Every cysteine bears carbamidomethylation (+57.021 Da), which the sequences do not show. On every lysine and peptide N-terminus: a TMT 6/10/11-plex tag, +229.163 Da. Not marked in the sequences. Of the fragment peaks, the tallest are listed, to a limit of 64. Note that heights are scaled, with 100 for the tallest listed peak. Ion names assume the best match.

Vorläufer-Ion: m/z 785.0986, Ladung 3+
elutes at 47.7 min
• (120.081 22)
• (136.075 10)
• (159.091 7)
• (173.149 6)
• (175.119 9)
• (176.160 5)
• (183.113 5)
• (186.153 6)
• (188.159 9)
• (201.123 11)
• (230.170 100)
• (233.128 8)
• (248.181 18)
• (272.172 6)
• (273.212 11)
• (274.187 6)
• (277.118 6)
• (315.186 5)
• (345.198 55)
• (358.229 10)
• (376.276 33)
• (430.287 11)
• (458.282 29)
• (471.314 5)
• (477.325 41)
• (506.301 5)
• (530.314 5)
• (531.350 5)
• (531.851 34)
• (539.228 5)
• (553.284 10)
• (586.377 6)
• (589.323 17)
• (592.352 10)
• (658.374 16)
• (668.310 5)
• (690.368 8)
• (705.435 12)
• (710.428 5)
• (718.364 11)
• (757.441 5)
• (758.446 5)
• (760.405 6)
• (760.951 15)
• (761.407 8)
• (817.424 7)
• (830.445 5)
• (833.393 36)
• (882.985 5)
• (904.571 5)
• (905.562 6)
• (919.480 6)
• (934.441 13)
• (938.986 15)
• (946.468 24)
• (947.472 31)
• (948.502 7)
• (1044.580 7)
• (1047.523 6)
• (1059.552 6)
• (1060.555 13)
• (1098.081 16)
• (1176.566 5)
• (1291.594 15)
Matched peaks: 230.170 [whole tag] | 345.198 [b1] | 376.276 [y1] | 430.287 [a2] | 458.282 [b2] | 477.325 [y2] | 531.851 [y5++] | 586.377 [int. DKL] | 589.323 [b3] | 592.352 [y3] | 690.368 [a4] | 705.435 [y4] | 710.428 [y8++] | 718.364 [b4] | 760.951 [y9++] | 833.393 [b5] | 882.985 [y11++] | 934.441 [b6] | 938.986 [b12++] | 948.502 [y12++] | 1047.523 [b7] | 1176.566 [b8] | 1291.594 [b9]
Possible identities: {"DIMEDTIEDKLDTK": "99%"}
Precursor mass error: +1.6 ppm
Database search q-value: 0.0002
Protein: Syntaxin-binding protein 1 (Stxbp1, P61765)
Location: 484-497
Species: Rattus norvegicus
Observed mass: 2352.274 Da

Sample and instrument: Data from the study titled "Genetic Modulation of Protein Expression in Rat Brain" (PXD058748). The sample was prepared from Rattus norvegicus. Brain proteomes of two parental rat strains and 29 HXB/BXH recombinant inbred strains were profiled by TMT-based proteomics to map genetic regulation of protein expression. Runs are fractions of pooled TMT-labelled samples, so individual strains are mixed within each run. Sample details: material: whole brain. The digesting enzyme was trypsin. These are HCD spectra acquired on Orbitrap Fusion.